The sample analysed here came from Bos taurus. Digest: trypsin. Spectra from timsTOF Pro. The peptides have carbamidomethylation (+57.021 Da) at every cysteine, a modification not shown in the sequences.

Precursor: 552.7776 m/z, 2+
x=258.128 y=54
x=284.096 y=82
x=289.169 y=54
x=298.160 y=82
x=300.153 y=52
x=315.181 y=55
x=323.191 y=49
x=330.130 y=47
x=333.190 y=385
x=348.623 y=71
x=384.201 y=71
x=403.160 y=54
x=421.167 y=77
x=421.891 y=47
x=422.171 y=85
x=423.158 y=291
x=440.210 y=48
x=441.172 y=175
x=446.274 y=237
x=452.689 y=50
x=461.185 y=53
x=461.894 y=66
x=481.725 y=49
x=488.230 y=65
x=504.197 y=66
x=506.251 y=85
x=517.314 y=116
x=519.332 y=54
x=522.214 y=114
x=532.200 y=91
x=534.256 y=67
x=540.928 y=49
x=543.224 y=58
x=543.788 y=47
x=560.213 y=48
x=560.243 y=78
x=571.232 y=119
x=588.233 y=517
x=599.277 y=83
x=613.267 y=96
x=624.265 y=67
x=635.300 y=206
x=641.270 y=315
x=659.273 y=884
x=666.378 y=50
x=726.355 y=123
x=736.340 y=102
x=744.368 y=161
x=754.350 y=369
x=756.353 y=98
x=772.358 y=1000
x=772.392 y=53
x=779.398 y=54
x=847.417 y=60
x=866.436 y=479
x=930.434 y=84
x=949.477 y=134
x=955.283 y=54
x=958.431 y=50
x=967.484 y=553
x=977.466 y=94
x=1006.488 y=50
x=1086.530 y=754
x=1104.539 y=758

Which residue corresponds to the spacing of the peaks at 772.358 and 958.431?
The match is tryptophan (W): gap 186.073, residue mass 186.079.

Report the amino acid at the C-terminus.
K (lysine).

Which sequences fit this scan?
{"HTSDFALWK": "99%"}

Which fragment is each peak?
y2	333.190
y3	446.274
y4	517.314
y6	779.398
y7	866.436
y8	967.484
b4	441.172
b5	588.233
b6	659.273
b7	772.358
b8	958.431
y2-H2O	315.181
y8-H2O	949.477
b4-H2O	423.158
b6-H2O	641.270
b7-H2O	754.350
a5	560.243
a7	744.368
precursor	1104.539
int SDFA	421.167